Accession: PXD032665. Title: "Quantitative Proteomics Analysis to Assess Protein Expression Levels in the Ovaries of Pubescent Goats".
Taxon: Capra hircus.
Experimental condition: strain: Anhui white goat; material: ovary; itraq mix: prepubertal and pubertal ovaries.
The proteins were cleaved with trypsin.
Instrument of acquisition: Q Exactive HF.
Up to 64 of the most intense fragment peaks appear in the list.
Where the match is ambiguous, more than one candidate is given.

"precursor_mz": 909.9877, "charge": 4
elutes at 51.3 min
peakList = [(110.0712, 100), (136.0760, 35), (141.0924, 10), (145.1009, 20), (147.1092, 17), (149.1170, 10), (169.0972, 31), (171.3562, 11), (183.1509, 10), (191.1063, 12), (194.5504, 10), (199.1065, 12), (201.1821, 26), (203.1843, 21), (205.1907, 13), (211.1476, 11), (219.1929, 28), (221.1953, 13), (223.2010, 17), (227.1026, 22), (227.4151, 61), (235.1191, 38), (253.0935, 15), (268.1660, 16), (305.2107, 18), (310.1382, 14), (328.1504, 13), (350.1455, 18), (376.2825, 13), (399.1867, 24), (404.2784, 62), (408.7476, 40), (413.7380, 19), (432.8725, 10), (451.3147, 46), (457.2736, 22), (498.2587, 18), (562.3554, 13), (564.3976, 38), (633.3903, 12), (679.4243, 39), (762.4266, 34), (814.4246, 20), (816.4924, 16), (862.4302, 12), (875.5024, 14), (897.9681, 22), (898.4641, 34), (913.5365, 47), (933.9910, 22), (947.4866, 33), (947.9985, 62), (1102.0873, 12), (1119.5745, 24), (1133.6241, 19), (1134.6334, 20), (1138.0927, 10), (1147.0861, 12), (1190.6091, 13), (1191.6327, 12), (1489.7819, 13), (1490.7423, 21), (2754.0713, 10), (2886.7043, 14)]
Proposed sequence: [iTRAQ8plex]-VGTAEIEDALADHPAVPETAVIGYPHDIK[iTRAQ8plex]
Reliability: 99%
Modifications: an iTRAQ 8-plex tag on the N-terminus and an iTRAQ 8-plex tag on K29; Chemical formula: C149[13C]14H258N40[15N]2O51; Calculated monoisotopic mass: 3635.9297 Da; Explained intensity: 64%; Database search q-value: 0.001; Residues whose order the peaks leave open: G2-T3, E7-D8, L10-D12, H13-P14, P17-I22, G23-Y24
What each peak is: 110.0712 -> H immonium, 136.0760 -> Y immonium, 169.0972 -> internal-PA, 199.1065 -> internal-PE-CO, 227.1026 -> internal-PE, 235.1191 -> internal-HP, 253.0935 -> internal-DH, 268.1660 -> internal-PAV, 305.2107 -> cleaved tag, 310.1382 -> internal-PET-H2O, 328.1504 -> internal-PET, 350.1455 -> internal-DHP, 376.2825 -> a1, 399.1867 -> internal-PETA, 404.2784 -> b1, 408.7476 -> y4++, 451.3147 -> y1, 457.2736 -> y5++, 562.3554 -> b3, 564.3976 -> y2, 633.3903 -> b4, 679.4243 -> y3, 762.4266 -> b5, 816.4924 -> y4, 862.4302 -> b14++, 875.5024 -> b6, 897.9681 -> b15++, 898.4641 -> b15++ isotope, 913.5365 -> y5, 947.4866 -> b16++, 1119.5745 -> b8, 1133.6241 -> y7, 1134.6334 -> y7 isotope, 1190.6091 -> b9, 1489.7819 -> b12